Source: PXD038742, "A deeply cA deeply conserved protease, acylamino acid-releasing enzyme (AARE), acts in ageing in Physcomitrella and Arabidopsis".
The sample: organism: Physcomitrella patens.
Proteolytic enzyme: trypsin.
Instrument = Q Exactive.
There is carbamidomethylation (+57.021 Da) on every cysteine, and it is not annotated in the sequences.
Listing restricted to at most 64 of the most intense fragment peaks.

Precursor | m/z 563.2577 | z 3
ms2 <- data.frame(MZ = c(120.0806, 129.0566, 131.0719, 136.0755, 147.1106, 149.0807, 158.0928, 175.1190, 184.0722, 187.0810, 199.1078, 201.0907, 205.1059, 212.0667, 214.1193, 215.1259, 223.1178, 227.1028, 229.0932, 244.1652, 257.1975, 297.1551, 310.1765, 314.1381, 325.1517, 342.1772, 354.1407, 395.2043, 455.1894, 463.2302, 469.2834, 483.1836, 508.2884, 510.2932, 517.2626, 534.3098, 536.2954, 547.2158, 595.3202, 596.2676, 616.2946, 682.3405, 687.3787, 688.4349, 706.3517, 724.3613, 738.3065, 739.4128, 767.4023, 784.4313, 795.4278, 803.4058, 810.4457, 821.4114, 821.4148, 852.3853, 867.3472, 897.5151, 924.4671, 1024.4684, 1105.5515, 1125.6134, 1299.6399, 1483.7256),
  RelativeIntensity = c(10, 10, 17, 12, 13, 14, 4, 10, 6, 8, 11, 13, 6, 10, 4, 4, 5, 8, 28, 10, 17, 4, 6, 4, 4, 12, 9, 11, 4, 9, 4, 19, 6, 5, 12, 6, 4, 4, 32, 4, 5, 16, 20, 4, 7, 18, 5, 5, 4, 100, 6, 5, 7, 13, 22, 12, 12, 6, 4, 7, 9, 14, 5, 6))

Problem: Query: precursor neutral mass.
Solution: From (m/z − 1.00728) × 3 we get 1686.751 Da.

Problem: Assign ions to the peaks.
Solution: y1+ +R = 175.12, y3+ +YG = 395.20, y4+ +L = 508.29, y5+ +S = 595.32, y6+ +E = 724.36, y7+ +P = 821.41, b3+ +DTH = 354.14, b4+ +E = 483.18, b7+ +PTG = 738.31, b8+ +E = 867.35, y1-NH3+ = 158.09, y6-H2O+ = 706.35, y7-H2O+ = 803.41, a4+ = 455.19, imm(Y) = 136.08

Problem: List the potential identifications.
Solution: DTHEPTGEPESLYGR (99%)

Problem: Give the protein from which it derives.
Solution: RNA helicase (LOC112286819, A9RTW1, Physcomitrium patens), residues 35 to 49.

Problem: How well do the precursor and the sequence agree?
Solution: Taking 563.2568 as the calculated m/z, the error equals +1.6 ppm.

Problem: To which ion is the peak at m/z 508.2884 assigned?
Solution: m/z 508.2884 is due to y4+, that is, the last 4 residues (LYGR), charge 1+.

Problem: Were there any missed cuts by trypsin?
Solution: Missed cleavages: none.